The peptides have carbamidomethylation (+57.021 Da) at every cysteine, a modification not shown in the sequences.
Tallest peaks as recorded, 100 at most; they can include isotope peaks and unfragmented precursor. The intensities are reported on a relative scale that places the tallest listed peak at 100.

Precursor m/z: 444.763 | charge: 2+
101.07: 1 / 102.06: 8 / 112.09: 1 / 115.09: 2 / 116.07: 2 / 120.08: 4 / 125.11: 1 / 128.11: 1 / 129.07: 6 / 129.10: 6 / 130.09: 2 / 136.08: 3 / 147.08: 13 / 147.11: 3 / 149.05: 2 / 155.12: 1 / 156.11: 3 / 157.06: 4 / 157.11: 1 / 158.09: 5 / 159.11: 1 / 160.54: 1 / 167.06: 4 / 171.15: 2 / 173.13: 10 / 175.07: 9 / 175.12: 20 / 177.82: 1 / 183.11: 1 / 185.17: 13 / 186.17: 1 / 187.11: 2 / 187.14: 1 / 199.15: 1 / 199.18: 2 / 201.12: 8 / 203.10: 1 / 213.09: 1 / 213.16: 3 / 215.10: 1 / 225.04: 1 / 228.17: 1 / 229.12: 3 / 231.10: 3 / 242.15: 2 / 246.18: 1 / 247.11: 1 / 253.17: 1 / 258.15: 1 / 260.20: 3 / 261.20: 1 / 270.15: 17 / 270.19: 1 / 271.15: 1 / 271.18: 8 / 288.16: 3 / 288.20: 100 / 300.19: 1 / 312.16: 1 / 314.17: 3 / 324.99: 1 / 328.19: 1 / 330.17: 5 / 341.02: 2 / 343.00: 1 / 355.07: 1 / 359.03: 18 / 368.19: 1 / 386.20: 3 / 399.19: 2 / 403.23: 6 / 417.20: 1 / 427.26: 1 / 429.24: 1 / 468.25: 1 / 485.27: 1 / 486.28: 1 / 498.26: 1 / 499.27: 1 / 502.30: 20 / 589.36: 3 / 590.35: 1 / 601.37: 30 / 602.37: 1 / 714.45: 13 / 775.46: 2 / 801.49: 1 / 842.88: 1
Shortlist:
#1 SSLVVDLR	firm, 99%
Modified residues: none | Chemical formula: C38H69N11O13 | Monoisotopic mass: 887.5076 Da | Neutral mass: 887.511 Da | Residues whose order the peaks leave open: none
Fragment annotation:
- imm R-NH3, 112.09
- a2, 147.08
- b2-H2O, 157.06
- y1-H2O, 157.11
- y1-NH3, 158.09
- internal-VV-CO, 171.15
- internal-SL-CO, 173.13
- b2, 175.07
- y1, 175.12
- internal-SL-H2O, 183.11
- internal-LV-CO, 185.17
- internal-LV-CO 13C, 186.17
- internal-VD-CO, 187.11
- internal-VV, 199.15
- internal-SL, 201.12
- internal-LV, 213.16
- internal-VD, 215.10
- internal-DL, 229.12
- b3-H2O, 270.15
- y2-H2O, 270.19
- b3-H2O 13C, 271.15
- y2-NH3, 271.18
- b3, 288.16
- y2, 288.20
- internal-SLV, 300.19
- internal-VVD, 314.17
- internal-VDL, 328.19
- y3-NH3, 386.20
- y3, 403.23
- internal-LVVD, 427.26
- y4-NH3, 485.27
- y4-NH3 13C, 486.28
- y4, 502.30
- y5, 601.37
- y5 13C, 602.37
- y6, 714.45
- y7, 801.49

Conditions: The peptides come from proteins digested with trypsin. The mass spectrometer was Q Exactive.